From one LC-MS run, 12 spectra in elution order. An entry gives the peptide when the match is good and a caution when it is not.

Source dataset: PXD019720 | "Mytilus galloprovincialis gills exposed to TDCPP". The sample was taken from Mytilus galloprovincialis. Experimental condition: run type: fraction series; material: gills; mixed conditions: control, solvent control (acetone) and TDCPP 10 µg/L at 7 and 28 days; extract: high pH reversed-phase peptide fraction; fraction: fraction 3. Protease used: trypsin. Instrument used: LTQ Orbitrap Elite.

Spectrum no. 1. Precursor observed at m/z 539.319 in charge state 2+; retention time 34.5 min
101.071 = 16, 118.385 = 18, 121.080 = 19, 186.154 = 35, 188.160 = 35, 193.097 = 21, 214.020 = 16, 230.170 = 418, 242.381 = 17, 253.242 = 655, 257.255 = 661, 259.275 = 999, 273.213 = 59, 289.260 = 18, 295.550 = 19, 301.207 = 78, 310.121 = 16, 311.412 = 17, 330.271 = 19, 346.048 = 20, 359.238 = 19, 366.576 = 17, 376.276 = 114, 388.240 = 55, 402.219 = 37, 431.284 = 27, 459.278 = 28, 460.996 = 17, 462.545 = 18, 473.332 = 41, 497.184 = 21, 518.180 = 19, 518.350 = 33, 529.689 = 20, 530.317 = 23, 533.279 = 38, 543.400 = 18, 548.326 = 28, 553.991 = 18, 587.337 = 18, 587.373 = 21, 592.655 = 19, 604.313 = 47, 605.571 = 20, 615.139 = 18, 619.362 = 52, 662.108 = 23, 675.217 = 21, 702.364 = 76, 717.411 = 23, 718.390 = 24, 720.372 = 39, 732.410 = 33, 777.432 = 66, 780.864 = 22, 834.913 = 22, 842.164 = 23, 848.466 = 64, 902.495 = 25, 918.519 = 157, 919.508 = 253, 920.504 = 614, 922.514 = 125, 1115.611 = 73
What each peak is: whole tag 230.170, y1 376.276, b1 301.207, b6 702.364, y6 777.432, a1 273.213, b2 388.240, y4 619.362, b3 459.278, y3 548.326, a3 431.284, b4 530.317, b5 587.337
Best hit: [TMT6plex]-ASAAGDK[TMT6plex] (very likely)
Monoisotopic mass: 1076.6232 Da
Organism: Mytilus galloprovincialis
Stretches of unproven order: none

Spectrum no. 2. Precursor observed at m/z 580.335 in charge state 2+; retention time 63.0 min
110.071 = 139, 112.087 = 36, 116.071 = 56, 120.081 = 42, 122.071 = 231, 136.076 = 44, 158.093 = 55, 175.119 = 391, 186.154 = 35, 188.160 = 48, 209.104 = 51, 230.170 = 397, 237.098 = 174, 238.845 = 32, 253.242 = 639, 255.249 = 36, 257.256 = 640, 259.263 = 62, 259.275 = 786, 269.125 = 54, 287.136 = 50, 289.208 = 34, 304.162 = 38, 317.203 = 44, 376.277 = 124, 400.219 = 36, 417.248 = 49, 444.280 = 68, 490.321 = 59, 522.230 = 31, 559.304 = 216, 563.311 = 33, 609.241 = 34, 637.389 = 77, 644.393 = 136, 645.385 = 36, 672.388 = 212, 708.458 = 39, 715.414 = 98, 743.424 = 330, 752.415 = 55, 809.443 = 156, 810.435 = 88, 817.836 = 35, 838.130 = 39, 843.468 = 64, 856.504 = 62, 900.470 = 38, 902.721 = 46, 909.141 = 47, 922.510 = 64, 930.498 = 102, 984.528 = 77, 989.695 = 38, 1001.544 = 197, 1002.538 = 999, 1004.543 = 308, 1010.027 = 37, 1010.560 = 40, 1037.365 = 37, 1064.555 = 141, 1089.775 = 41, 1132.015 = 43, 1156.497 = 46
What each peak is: whole tag 230.170, y1 175.119, b5 743.424, b3 559.304, b4 672.388, a4 644.393, y6 715.414, y7 843.468, b6 856.504, y1-NH3 158.093, y2-NH3 287.136, y3 417.248, b1 317.203, y2 304.162, y3-NH3 400.219, Imm-R-NH3 112.087, a1 289.208
Best hit: [TMT6plex]-SQNLALER (near certain)
Monoisotopic mass: 1158.6560 Da
Organism: Mytilus galloprovincialis
Stretches of unproven order: none

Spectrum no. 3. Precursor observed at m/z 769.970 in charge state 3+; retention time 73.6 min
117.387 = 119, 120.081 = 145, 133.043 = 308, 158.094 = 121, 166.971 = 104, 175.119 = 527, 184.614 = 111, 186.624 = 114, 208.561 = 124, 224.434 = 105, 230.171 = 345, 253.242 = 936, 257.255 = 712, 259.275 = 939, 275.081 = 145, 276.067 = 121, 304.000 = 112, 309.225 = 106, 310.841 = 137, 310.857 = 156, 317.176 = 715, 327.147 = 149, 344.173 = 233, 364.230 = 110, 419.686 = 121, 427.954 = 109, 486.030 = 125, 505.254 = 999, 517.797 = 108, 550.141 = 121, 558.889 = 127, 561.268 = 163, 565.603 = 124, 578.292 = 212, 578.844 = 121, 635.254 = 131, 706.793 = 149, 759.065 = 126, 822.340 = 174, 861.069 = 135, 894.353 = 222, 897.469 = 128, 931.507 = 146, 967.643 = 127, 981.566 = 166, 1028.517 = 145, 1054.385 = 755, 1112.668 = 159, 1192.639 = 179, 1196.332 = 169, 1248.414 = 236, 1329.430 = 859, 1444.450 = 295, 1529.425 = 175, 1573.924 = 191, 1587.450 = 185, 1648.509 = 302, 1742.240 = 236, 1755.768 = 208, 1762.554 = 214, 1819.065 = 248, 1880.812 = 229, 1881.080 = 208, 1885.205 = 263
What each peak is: y4 505.254, y10 1329.430, y8 1054.385, y1 175.119, whole tag 230.171, Imm-C(cam) 133.043, y11 1444.450, y2-NH3 344.173, y7 894.353, b3 561.268, Imm-F 120.081, y1-NH3 158.094, internal C[Carbamidomethyl]DC[Carbamidomethyl]N 550.141
Best hit: [TMT6plex]-GC[Carbamidomethyl]NRFDC[Carbamidomethyl]DC[Carbamidomethyl]NC[Carbamidomethyl]DGSWR (very likely)
Monoisotopic mass: 2306.8877 Da
Organism: Mytilus galloprovincialis
Stretches of unproven order: G1-N3, R4-F5, C7-D8, N10-D12, G13-W15

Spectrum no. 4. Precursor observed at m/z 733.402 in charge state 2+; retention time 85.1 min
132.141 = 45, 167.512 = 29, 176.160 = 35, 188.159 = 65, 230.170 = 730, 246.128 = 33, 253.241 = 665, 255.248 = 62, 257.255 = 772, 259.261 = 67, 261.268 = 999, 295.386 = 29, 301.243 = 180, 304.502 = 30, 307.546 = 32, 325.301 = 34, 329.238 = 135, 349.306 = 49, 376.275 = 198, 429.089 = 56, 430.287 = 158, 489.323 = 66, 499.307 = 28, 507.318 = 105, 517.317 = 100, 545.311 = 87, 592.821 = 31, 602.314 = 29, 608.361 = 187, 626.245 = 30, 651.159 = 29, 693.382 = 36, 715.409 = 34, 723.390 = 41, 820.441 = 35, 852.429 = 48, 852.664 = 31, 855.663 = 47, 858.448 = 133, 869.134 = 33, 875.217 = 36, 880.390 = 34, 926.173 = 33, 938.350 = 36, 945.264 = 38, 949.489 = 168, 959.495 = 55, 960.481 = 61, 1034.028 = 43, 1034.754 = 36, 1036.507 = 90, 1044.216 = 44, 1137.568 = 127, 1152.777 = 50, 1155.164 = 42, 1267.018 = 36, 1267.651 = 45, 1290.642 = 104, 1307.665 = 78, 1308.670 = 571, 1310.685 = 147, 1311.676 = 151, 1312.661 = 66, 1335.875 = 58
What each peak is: whole tag 230.170, y1 376.275, y3 608.361, a1 301.243, y6 949.489, b2 430.287, b1 329.238, b6 858.448, y8 1137.568, y2 507.318, b3 517.317, y7 1036.507, a3 489.323, b7 959.495, y5 852.429, y4 723.390, b3-H2O 499.307
Best hit: [TMT6plex]-VTSPEDTMK[TMT6plex] (near certain)
Monoisotopic mass: 1464.7900 Da
Organism: Mytilus galloprovincialis
Stretches of unproven order: none

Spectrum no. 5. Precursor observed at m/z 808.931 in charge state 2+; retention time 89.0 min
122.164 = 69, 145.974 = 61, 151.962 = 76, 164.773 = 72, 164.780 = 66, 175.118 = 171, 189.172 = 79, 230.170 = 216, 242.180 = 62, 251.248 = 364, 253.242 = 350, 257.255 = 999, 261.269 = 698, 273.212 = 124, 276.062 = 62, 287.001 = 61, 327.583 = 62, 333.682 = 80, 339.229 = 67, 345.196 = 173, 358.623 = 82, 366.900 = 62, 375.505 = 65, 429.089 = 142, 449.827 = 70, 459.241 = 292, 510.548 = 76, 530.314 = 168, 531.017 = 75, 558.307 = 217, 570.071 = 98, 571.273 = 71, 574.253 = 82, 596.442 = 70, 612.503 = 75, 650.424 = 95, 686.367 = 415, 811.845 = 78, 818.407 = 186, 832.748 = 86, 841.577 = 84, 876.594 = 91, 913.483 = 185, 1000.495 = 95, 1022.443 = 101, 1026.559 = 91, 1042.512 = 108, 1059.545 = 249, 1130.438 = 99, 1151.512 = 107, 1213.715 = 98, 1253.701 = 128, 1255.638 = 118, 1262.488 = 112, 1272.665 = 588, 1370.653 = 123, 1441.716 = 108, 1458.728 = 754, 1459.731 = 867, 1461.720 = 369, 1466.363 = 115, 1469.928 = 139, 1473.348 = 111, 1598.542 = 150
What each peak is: y11 1272.665, b4 686.367, b2 459.241, y9 1059.545, b3 558.307, whole tag 230.170, y7 818.407, b6 913.483, b1 345.196, y1 175.118, a3 530.314, y11-NH3 1255.638, y9-NH3 1042.512, b7 1026.559, y5-NH3 574.253
Best hit: [TMT6plex]-DNVQLNINTNSR (near certain)
Monoisotopic mass: 1615.8481 Da
Organism: Mytilus galloprovincialis
Stretches of unproven order: N8-S11

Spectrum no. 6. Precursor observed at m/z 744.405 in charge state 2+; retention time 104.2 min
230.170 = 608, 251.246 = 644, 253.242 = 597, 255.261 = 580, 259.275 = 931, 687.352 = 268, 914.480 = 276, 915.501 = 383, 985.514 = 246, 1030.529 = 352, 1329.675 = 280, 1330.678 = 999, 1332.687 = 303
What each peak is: whole tag 230.170, y8 915.501, y9 1030.529, b6 914.480, b4 687.352, b7 985.514
Best hit: [TMT6plex]-IDDNLNAIQSR (near certain)
Monoisotopic mass: 1486.7943 Da
Organism: Mytilus galloprovincialis
Stretches of unproven order: I1-D2, L5-N6, I8-R11

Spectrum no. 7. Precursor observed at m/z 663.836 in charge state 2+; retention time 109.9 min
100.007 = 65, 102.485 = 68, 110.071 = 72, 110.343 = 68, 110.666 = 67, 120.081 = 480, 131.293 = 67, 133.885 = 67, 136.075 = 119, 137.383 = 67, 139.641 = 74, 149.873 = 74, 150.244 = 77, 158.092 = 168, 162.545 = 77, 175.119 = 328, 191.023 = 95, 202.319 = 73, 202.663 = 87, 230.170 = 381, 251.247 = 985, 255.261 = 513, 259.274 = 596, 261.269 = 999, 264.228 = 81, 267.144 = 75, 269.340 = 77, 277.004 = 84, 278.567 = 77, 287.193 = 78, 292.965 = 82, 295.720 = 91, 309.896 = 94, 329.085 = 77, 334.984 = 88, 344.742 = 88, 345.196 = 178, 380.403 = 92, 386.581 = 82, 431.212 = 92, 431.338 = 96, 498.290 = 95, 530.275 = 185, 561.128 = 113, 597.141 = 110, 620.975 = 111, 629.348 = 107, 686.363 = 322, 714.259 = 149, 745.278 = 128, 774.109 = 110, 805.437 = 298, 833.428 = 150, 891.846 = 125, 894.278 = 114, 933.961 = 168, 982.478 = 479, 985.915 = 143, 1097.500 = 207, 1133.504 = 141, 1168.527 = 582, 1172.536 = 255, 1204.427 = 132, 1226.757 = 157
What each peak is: Imm-F 120.081, y9 982.478, whole tag 230.170, y1 175.119, b5 686.363, a6 805.437, b3 530.275, b1 345.196, y1-NH3 158.092, b6 833.428, b4 629.348
Best hit: [TMT6plex]-DGQVGFFGDR (near certain)
Monoisotopic mass: 1325.6567 Da
Organism: Mytilus galloprovincialis
Stretches of unproven order: G2-Q3, F7-D9

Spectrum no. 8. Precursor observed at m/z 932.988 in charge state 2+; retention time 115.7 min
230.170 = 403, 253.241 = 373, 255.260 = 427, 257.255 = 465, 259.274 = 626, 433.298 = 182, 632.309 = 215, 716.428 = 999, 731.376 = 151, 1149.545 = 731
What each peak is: y4 716.428, b9 1149.545, whole tag 230.170, b4 632.309, y2 433.298, b5 731.376
Best hit: [TMT6plex]-SGEEVTTTDPWGK[TMT6plex] (very likely)
Monoisotopic mass: 1863.9620 Da
Organism: Mytilus galloprovincialis
Stretches of unproven order: S1-E4, T6-D9, P10-W11, G12-K13

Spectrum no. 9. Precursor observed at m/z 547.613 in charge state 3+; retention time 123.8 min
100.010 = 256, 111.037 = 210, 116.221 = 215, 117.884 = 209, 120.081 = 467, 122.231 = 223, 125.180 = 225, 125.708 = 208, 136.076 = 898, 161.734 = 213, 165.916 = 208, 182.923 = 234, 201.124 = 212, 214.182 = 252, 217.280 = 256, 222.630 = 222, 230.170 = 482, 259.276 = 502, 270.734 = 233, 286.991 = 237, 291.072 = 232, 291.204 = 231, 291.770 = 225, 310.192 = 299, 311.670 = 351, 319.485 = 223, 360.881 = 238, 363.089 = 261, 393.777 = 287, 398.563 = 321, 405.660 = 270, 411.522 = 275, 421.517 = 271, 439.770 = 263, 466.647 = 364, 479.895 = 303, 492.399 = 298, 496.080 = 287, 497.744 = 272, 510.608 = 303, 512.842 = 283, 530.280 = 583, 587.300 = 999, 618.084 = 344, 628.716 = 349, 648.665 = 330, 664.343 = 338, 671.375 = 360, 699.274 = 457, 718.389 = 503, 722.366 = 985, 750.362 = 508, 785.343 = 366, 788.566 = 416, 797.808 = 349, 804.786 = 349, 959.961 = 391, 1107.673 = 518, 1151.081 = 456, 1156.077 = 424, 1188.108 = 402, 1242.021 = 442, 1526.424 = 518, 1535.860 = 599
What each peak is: b4 587.300, a5 722.366, Imm-Y 136.076, b3 530.280, b5 750.362, whole tag 230.170, Imm-F 120.081, y5 664.343
Best hit: [TMT6plex]-ANDGYLNVNEFR (very likely)
Monoisotopic mass: 1639.8157 Da
Organism: Mytilus galloprovincialis
Stretches of unproven order: A1-D3, L6-N7, V8-R12

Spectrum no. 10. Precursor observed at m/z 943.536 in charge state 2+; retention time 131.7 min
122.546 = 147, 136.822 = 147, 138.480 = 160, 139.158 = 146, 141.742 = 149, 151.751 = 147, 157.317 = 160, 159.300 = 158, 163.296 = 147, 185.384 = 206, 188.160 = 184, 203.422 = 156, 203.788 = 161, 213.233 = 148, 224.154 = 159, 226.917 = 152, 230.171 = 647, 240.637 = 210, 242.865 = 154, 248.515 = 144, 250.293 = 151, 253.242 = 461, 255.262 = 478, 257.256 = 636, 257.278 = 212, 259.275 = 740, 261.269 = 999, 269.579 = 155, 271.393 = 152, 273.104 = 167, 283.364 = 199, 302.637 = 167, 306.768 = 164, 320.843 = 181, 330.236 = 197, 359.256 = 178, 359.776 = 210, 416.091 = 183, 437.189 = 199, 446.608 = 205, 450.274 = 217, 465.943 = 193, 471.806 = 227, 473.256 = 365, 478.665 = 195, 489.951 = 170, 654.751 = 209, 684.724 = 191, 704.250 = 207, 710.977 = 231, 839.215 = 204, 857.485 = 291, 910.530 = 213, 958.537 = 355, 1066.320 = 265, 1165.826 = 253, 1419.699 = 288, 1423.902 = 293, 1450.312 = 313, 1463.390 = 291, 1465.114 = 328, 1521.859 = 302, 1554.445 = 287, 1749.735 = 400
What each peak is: whole tag 230.171, b2 473.256, y7 958.537, b6 857.485, b7-H2O 910.530, a1 330.236, y1-NH3 359.256
Best hit: [TMT6plex]-QDLLSAAPADEVAK[TMT6plex] (toss-up)

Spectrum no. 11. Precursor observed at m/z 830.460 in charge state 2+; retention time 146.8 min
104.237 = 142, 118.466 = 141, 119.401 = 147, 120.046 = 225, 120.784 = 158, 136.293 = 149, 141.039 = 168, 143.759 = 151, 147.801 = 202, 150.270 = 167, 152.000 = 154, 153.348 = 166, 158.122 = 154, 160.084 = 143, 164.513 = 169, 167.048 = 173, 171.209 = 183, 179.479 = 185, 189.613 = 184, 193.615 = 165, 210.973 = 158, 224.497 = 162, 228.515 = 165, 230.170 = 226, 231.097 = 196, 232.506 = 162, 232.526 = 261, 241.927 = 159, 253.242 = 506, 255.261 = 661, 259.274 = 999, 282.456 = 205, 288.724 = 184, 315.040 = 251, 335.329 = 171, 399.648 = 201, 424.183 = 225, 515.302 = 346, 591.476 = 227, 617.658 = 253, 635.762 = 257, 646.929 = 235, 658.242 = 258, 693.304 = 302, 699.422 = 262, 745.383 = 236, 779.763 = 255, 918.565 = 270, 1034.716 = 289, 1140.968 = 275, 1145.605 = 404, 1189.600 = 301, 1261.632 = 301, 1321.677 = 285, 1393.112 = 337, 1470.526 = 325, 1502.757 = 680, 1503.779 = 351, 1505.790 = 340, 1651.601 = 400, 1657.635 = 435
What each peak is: b9 1145.605, b3 515.302, b5 699.422, whole tag 230.170
Best hit: [TMT6plex]-GLDALTTEDNLIR (very likely)
Monoisotopic mass: 1658.9042 Da
Organism: Mytilus galloprovincialis
Stretches of unproven order: G1-D3, A4-L5, T6-D9, N10-R13

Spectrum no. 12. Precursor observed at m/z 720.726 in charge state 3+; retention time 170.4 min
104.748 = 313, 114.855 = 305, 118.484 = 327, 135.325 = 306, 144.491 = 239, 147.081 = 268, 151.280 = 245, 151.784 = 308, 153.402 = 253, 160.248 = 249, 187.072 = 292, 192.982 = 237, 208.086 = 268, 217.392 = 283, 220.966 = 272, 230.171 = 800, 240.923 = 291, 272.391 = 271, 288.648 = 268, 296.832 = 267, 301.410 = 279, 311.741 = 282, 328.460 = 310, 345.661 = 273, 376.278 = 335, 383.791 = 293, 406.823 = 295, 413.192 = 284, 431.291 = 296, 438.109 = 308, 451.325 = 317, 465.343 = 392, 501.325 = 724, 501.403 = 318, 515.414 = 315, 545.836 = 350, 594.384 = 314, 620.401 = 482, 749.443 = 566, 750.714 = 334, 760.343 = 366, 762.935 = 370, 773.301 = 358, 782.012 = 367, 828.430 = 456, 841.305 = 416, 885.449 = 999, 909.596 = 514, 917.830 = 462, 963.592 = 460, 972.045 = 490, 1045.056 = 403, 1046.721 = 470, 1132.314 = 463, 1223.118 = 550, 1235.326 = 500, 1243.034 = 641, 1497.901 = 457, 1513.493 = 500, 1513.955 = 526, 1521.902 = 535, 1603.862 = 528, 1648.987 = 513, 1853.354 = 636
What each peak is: b7 885.449, whole tag 230.171, b3 501.325, y4 749.443, y3 620.401, b6 828.430, y1 376.278
Best hit: [TMT6plex]-LASPDDGVDAQLEMLK[TMT6plex] (very likely)
Monoisotopic mass: 2159.1550 Da
Stretches of unproven order: L1-S3, P4-D6, V8-L12, M14-L15